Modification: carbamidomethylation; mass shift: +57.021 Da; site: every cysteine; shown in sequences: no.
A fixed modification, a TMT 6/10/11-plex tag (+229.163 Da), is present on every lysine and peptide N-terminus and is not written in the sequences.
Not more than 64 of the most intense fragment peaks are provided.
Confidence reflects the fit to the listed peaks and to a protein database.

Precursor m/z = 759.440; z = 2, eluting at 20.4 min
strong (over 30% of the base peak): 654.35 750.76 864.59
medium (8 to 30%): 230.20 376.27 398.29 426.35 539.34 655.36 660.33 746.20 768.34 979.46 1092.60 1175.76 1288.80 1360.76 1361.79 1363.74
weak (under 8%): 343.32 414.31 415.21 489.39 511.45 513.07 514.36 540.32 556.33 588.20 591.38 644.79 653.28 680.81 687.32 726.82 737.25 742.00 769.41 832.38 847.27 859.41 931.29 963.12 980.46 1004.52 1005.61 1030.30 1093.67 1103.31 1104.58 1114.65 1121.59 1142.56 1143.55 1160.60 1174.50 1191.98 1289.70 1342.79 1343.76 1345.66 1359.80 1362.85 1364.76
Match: PVIDNPNYK (confidence 99%)
Formula: C64[13C]8H114N14[15N]2O19 | Calculated monoisotopic mass: 1516.8655 Da | Intensity explained: 64% | Backbone bonds with an ion: 6 of 8 | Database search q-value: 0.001 | Source protein: Calnexin (CANX, P27824) | Protein's organism: Homo sapiens | Observed mass: 1516.865 Da | Residues the ladder does not order: P1-V2, N7-Y8
Annotated peaks:
y1 376.27
y3 653.28
y5 864.59
y6 979.46
y7 1092.60
b2 426.35
b4 654.35
b5 768.34
b8 1142.56
a2 398.29
a3 511.45
a8 1114.65
y2 or b3 539.34
precursor-H2O^2 750.76
b4 M+1 655.36
b5 M+1 769.41
y6 M+1 980.46
y7 M+1 1093.67

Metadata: The sample analysed here came from Homo sapiens. The study maps proteins near the angiotensin II type 1 receptor (AT1R) after stimulation with six ligands of different bias (full agonist, partial agonist, G protein-biased and beta-arrestin-biased agonists) at 90 s, 10 min and 60 min, using APEX peroxidase proximity labeling in receptor-overexpressing cells. Biotinylated proteins were enriched and quantified by multiplexed TMT proteomics, with four independent experiments per time point. The sample: material: cells (streptavidin-enriched proximity-labeled proteins); genotype: doxycycline-inducible AT1R-APEX overexpression; extract: biotin-streptavidin enrichment; method: TMT multiplexed labeling, Orbitrap. Enzyme used for proteolysis: trypsin. Spectra were acquired by CID fragmentation. Fragment tolerance: 0.5 m/z.